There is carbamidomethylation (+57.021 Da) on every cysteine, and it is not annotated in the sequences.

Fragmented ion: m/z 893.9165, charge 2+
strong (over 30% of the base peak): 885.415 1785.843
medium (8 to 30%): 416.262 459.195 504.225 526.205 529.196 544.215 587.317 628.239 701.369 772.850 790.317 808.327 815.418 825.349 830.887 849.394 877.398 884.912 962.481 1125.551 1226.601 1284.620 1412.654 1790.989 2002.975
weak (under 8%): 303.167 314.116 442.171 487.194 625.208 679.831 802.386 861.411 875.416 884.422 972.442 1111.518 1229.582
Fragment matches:
- 416.262: y3 +IQR
- 587.317: y5 +GN
- 701.369: y6 +N
- 815.418: y7 +N
- 962.481: y8 +F
- 1125.551: y9 +Y
- 1226.601: y10 +T
- 504.225: b5
- 825.349: b8 +GTY
- 1412.654: y12-H2O
- 849.394: y15-H2O++
- 487.194: b5-NH3
- 544.215: b6-NH3
- 808.327: b8-NH3
- 884.912: prec-H2O++
- 885.415: prec-NH3++
Candidate: AGNNFGTYFNNGNIQR (secure)
Precursor mass error: +0.1 ppm | Intensity explained: 46% | Backbone bonds with an ion: 8 of 15 | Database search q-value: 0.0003 | Protein match: Outer membrane receptor for ferrienterochelin and colicins (SAMN05444388_103236, A0A1M5KW87) | Residues: 265-280 | Protein's organism: Flavobacterium johnsoniae | Cleavage: one end was not made by the enzyme | Order not fixed by the main ion series: A1-F5, G12-N13, I14-R16

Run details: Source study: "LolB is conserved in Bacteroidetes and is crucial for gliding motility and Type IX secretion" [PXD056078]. In terms of species, the sample is from Flavobacterium johnsoniae. The sample was digested using trypsin. Spectrometer: timsTOF Pro.